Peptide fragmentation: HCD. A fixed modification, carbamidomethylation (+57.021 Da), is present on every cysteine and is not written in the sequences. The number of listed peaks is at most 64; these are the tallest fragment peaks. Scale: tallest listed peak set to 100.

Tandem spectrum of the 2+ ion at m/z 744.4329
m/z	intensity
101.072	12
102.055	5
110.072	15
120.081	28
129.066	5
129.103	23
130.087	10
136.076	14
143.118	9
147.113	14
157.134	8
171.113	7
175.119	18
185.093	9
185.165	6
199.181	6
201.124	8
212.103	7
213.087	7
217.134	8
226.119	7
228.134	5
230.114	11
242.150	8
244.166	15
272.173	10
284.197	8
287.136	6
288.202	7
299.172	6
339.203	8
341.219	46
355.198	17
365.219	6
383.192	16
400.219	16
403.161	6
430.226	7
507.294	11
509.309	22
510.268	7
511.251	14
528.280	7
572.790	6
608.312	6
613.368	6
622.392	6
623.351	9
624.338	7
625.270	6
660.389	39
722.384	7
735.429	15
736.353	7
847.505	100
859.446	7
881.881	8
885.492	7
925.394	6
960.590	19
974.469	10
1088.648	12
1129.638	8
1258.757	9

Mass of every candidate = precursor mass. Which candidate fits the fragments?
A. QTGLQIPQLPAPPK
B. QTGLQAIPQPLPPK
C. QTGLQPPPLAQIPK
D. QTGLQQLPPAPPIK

Option A. Count the b and y ions that match: 13 for A, 10 for B, 10 for C and 9 for D.

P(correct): 0.99
Interpreted peaks: 147.113 (y1+); 244.166 (y2+); 341.219 (y3+); 509.309 (y5+); 622.392 (y6+); 847.505 (y8+); 960.590 (y9+); 1088.648 (y10+); 1258.757 (y12+); 230.114 (b2+); 287.136 (b3+); 400.219 (b4+); 528.280 (b5+); 129.103 (y1-H2O+); 130.087 (y1-NH3+); 212.103 (b2-H2O+); 213.087 (b2-NH3+); 383.192 (b4-NH3+); 510.268 (b5-H2O+); 511.251 (b5-NH3+); 623.351 (b6-H2O+); 624.338 (b6-NH3+); 1129.638 (b11-H2O+); 101.072 (a1+); 735.429 (precursor-H2O++); 143.118 (int(GL-CO)); 171.113 (int(GL)); 226.119 (int(PQ)); 242.150 (int(LQ)); 299.172 (int(GLQ)); 339.203 (int(QIP)); 507.294 (int(PQLPA))